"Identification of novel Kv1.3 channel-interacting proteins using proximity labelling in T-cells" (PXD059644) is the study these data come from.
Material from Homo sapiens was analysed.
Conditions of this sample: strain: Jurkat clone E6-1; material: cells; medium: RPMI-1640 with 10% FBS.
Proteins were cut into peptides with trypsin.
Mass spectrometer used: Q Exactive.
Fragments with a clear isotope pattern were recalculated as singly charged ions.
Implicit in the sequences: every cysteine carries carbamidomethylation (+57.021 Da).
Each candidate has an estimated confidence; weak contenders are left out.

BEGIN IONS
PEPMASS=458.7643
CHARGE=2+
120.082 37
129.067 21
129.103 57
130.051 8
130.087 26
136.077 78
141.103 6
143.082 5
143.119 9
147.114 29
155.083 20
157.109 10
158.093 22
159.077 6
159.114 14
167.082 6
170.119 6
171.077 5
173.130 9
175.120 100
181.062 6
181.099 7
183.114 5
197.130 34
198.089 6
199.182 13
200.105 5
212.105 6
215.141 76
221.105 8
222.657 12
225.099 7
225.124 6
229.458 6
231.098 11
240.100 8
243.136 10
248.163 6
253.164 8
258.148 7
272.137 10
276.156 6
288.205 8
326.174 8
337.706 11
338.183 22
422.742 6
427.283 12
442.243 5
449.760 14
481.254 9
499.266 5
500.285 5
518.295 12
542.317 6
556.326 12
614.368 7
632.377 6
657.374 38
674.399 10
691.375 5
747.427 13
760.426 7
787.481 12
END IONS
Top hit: EIRTEIR, probability 65%; alternatively ELKERNK, probability 30%
The fragments do not clearly separate these candidates.
Peak labels, assuming the first: 157.11 is y1-18; 158.09 is y1-17; 175.12 is y1; 215.14 is a2; 225.12 is b2-18; 243.14 is b2; 288.21 is y2; 337.71 is y5^2; 449.76 is parent-18^2; 500.29 is b4; 518.30 is y4; 657.37 is y5-17; 674.40 is y5; 787.48 is y6